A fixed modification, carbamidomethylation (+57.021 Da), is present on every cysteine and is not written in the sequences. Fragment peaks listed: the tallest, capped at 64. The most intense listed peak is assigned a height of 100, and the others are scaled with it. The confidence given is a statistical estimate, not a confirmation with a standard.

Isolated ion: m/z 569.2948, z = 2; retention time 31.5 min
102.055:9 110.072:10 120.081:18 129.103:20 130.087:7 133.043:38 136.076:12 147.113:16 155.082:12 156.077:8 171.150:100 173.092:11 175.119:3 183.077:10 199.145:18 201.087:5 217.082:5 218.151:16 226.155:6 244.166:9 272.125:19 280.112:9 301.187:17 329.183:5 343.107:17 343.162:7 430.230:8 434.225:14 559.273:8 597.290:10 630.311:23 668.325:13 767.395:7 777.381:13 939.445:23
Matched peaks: imm. E at 102.06; y1-H2O at 129.10; y1-NH3 at 130.09; imm. Y at 136.08; y1 at 147.11; a2 at 171.15; EA-CO internal at 173.09; EA-H2O internal at 183.08; b2 at 199.15; EA internal at 201.09; SE internal at 217.08; y2 at 218.15; VGD internal at 272.13; y3-H2O at 329.18; GDVA internal at 343.16; y4 at 434.23; y5 at 597.29; y6 at 668.33; y7 at 767.40; y9 at 939.45
Best candidate: VVGDVAYSEAK
Estimated probability: 99%
Formula: C50H80N12O18
Mass error: +3.2 ppm
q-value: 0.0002
Source protein: C-1-tetrahydrofolate synthase, cytoplasmic (MTHFD1, A0A9L0SVF2)
Residues: 252-262
Taxon: Equus caballus
Observed mass: 1136.575 Da
Order taken from the database: G3-D4, S8-E9

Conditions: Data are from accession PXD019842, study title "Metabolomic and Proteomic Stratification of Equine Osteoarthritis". The biological material was derived from Equus caballus. Synovial fluid from horses with varying osteoarthritis severity was analysed by label-free proteomics, both native and after ProteoMiner depletion. The study aims to find protein markers that stratify osteoarthritis severity. Recorded for this sample: material: synovial fluid; extract: ProteoMiner depleted. Proteolysis was carried out with trypsin. The instrument was Q Exactive.